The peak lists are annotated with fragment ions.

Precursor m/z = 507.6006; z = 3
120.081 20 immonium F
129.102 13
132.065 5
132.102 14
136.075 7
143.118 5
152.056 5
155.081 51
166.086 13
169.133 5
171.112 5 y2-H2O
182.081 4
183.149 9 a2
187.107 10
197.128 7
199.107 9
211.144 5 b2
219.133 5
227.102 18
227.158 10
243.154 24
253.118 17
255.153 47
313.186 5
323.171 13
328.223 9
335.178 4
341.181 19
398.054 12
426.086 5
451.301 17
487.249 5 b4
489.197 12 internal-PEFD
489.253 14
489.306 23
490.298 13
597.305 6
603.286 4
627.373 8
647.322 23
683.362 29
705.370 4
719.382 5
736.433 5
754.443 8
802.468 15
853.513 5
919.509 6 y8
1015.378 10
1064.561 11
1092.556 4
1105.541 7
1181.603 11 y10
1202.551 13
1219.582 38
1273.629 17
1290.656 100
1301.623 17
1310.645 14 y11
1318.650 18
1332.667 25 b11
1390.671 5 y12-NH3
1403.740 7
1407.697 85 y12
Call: LPEFDGKRFQNVA, probability 98%
PTMs: none | Chemical formula: C69H105N19O20 | Theoretical neutral mass: 1519.7783 Da | Precursor mass error: +1.1 ppm | Explained intensity: 21% | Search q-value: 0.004 | Order taken from the database: G6-N11, V12-A13

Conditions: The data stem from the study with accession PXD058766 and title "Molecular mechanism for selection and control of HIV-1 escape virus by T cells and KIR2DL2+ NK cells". Organisms in this study: Homo sapiens and Human immunodeficiency virus 1. Experimental condition: strain: CD4.221-C*12:02; material: B lymphoblastoid cells; treatment: HIV-1 NL4-3 infection; genotype: virus wild type; time: 3 days post infection; extract: HLA class I peptides (W6/32 immunoprecipitation); fraction: even fraction pool. Sample preparation did not include digestion with a protease. The data come from Q Exactive HF.